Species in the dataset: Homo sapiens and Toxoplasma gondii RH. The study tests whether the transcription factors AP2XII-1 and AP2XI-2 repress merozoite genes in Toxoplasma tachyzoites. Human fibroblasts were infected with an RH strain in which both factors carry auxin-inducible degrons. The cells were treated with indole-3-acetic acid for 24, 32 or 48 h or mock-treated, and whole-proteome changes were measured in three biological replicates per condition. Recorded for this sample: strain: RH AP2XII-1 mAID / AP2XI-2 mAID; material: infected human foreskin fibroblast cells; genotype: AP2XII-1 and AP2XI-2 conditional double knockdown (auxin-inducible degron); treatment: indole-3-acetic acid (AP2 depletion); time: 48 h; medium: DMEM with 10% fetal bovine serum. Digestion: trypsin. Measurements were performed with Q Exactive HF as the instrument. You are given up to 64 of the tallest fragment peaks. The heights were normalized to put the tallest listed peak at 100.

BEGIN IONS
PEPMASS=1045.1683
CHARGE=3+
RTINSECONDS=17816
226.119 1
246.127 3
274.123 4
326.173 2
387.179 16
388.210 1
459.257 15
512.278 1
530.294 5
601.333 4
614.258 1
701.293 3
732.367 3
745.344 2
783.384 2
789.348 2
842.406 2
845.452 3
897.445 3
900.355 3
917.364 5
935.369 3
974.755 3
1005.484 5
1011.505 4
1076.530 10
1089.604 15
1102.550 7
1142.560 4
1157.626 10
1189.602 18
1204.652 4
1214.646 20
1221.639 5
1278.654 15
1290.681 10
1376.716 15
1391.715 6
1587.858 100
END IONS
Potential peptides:
1) EQM[Oxidation]LNSSEPIDVAATDQVLAC[Carbamidomethyl]LMAAPQSK	0.90
Error: +1.7 ppm
Bond coverage: 9 of 28
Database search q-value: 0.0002
Protein match: Eukaryotic translation initiation factor 3 subunit 7 (TGVEG_317720A, V5AWM3)
Protein positions: 219-247
Taxon: Toxoplasma gondii
Neutral mass: 3132.483 Da
Assignments: 274.12 internal MAA, 326.17 internal PID, 459.26 y4, 512.28 y5-H2O, 530.29 y5, 601.33 y6, 614.26 b5-H2O, 701.29 b6-H2O, 732.37 y7, 845.45 y8, 917.36 b8-H2O, 935.37 b8, 1005.48 y9, 1076.53 y10, 1189.60 y11